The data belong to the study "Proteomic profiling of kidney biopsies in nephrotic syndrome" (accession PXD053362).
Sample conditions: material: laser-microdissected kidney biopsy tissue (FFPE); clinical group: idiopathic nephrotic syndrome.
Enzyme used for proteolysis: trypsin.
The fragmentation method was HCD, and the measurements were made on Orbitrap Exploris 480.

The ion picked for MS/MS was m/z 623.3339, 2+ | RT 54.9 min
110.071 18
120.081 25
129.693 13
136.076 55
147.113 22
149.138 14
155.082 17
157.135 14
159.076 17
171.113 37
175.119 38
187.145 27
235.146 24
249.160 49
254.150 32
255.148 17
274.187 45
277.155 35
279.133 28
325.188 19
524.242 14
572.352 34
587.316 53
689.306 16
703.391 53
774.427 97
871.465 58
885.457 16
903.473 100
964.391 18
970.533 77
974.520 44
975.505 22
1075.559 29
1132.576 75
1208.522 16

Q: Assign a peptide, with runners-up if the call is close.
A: IGTAEAMNLGIR
Estimated confidence: 99%

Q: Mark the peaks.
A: [(175.119, "y_1"), (572.352, "y_5"), (703.391, "y_6"), (774.427, "y_7"), (903.473, "y_8"), (974.520, "y_9"), (1075.559, "y_10"), (1132.576, "y_11"), (171.113, "b_2"), (885.457, "y_8-H2O"), (254.150, "b_3-H2O"), (325.188, "b_4-H2O"), (159.076, "int GT")]

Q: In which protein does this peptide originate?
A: 3-hydroxyisobutyrate dehydrogenase, mitochondrial (HIBADH, P31937), residues 221 to 232.

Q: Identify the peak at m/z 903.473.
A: m/z 903.473 is y_8: the last 8 residues (EAMNLGIR), charge 1+.

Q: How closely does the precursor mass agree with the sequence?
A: The m/z should be 623.3346 in theory, so the error is -1.2 ppm.

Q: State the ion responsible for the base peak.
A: The ion at m/z 903.473 is y_8, corresponding to the last 8 residues (EAMNLGIR), charge 1+.